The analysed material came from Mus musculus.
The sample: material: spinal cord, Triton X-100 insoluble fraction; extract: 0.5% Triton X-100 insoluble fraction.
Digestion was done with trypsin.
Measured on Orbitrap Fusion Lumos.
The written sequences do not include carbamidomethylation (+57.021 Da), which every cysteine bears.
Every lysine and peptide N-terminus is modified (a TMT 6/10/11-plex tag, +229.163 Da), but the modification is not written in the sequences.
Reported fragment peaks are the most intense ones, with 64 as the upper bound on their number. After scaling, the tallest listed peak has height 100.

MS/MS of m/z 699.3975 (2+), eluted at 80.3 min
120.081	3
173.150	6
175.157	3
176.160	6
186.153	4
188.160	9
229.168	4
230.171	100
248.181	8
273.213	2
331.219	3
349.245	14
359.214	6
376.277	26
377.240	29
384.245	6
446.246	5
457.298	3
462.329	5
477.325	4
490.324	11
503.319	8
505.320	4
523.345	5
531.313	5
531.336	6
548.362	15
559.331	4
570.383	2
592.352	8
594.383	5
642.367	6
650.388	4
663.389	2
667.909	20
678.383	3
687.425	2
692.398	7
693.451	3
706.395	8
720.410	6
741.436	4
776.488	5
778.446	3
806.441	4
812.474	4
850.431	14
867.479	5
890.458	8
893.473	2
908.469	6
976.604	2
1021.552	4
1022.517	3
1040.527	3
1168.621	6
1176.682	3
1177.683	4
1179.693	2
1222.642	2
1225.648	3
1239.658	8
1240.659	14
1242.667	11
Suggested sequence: PGFFGDATK
Est. probability: 99%
Chemical formula: C60[13C]8H102N12[15N]2O17
Calculated mass: 1396.7756 Da
Precursor mass error: +3.4 ppm
Share of listed intensity explained: 42%
Backbone bonds with an ion: 7 of 8
Source protein: Basement membrane-specific heparan sulfate proteoglycan core protein (Hspg2, Q05793)
Measured neutral mass: 1396.780 Da
Order not shown by the fragments: P1-G2
Labelled peaks:
* 120.08 = immonium F
* 230.17 = tag ion
* 376.28 = y1
* 384.25 = b2
* 477.33 = y2
* 503.32 = a3
* 531.31 = b3
* 531.34 = y3-17
* 548.36 = y3
* 650.39 = a4
* 663.39 = y4
* 678.38 = b4
* 720.41 = y5
* 850.43 = b6
* 867.48 = y6
* 1022.52 = b8